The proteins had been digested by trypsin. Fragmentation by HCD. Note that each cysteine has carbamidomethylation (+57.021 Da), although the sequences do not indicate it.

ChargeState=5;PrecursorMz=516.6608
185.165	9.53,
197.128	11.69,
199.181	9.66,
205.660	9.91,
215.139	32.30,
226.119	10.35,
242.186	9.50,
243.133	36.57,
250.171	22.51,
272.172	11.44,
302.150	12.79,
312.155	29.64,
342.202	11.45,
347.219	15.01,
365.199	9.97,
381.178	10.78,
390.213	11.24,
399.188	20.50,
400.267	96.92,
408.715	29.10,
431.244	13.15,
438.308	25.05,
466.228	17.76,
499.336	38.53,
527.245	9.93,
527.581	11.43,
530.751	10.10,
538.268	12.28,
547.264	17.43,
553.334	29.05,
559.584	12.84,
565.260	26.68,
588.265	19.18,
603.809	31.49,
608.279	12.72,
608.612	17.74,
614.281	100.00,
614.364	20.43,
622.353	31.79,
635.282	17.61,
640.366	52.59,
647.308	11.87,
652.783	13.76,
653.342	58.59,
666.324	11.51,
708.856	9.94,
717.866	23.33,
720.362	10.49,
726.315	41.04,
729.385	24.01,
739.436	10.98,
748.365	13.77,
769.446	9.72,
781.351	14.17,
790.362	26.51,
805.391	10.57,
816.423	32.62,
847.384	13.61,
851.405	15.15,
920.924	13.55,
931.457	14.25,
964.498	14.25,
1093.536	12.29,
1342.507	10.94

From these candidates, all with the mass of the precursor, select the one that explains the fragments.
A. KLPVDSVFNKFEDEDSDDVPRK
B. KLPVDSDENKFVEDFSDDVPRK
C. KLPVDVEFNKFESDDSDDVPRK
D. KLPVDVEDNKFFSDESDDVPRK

Choice A (KLPVDSVFNKFEDEDSDDVPRK).

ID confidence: 99%
Fragment assignments:
197.128 → int(PV)
242.186 → b2
250.171 → y4++
312.155 → int(PVD)
365.199 → y6++
390.213 → int(FNK)
399.188 → int(PVDS)
400.267 → y3
408.715 → y7++
438.308 → b4
466.228 → y8++
499.336 → y4
527.245 → y13+++
527.581 → y13+++ iso1
530.751 → y9++
553.334 → b5
565.260 → y14+++
588.265 → y10++
614.281 → y15+++
614.364 → y5
622.353 → b6-H2O
640.366 → b6
647.308 → y16+++
652.783 → y11++
726.315 → y12++
729.385 → y6
739.436 → b7
781.351 → y13-H2O++
790.362 → y13++
816.423 → y7
847.384 → y14++
920.924 → y15++
931.457 → y8